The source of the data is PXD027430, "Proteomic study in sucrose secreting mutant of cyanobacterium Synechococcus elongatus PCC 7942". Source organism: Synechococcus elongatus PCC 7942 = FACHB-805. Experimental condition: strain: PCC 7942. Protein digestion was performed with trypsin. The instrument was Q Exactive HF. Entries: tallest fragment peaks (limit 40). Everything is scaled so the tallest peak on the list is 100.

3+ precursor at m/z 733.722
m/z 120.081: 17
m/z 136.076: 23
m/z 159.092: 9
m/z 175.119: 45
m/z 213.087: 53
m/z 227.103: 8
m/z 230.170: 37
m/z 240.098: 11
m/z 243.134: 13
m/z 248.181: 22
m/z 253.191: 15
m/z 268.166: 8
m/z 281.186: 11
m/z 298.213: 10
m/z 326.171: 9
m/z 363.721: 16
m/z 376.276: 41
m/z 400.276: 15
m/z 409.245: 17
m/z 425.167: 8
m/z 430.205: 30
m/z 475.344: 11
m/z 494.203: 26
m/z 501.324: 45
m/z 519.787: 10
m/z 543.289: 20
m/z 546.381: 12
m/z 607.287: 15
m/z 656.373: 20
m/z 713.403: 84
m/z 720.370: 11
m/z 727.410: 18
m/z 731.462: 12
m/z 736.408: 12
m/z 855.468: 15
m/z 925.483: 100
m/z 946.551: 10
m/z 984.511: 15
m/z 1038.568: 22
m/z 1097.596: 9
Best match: (tmt)-GITPDPDILEQALLGM(ox)DR, 99%
Mods: a TMT 6/10/11-plex tag on the N-terminus and oxidation on M16; Molecular formula: C92[13C]4H160N23[15N]O32S; Calculated mass: 2198.1456 Da; Backbone bonds with an ion: 9 of 17; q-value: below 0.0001; Source protein: Methyl-accepting chemotaxis sensory transducer (Synpcc7942_1015, Q31PH4); Position in protein: 71-88; Taxon: Synechococcus elongatus; Measured neutral mass: 2198.144 Da; Residues the ladder does not order: G1-I2, P4-D5, P6-D7, L9-A12, G15-D17
Fragment matches:
m/z 120.081: 17 (unassigned)
m/z 136.076: 23 (unassigned)
m/z 159.092: 9 (unassigned)
m/z 175.119: 45 (y(1))
m/z 213.087: 53 (internal-PD)
m/z 227.103: 8 (unassigned)
m/z 230.170: 37 (tag ion)
m/z 240.098: 11 (unassigned)
m/z 243.134: 13 (internal-LE)
m/z 248.181: 22 (unassigned)
m/z 253.191: 15 (unassigned)
m/z 268.166: 8 (unassigned)
m/z 281.186: 11 (unassigned)
m/z 298.213: 10 (internal-ALL)
m/z 326.171: 9 (internal-PDI)
m/z 363.721: 16 (unassigned)
m/z 376.276: 41 (unassigned)
m/z 400.276: 15 (b(2))
m/z 409.245: 17 (unassigned)
m/z 425.167: 8 (internal-PDPD)
m/z 430.205: 30 (y(4)-CH4SO)
m/z 475.344: 11 (unassigned)
m/z 494.203: 26 (y(4))
m/z 501.324: 45 (b(3))
m/z 519.787: 10 (unassigned)
m/z 543.289: 20 (y(5)-CH4SO)
m/z 546.381: 12 (unassigned)
m/z 607.287: 15 (y(5))
m/z 656.373: 20 (y(6)-CH4SO)
m/z 713.403: 84 (b(5))
m/z 720.370: 11 (y(6))
m/z 727.410: 18 (y(7)-CH4SO)
m/z 731.462: 12 (unassigned)
m/z 736.408: 12 (unassigned)
m/z 855.468: 15 (y(8)-CH4SO)
m/z 925.483: 100 (b(7))
m/z 946.551: 10 (unassigned)
m/z 984.511: 15 (y(9)-CH4SO)
m/z 1038.568: 22 (b(8))
m/z 1097.596: 9 (y(10)-CH4SO)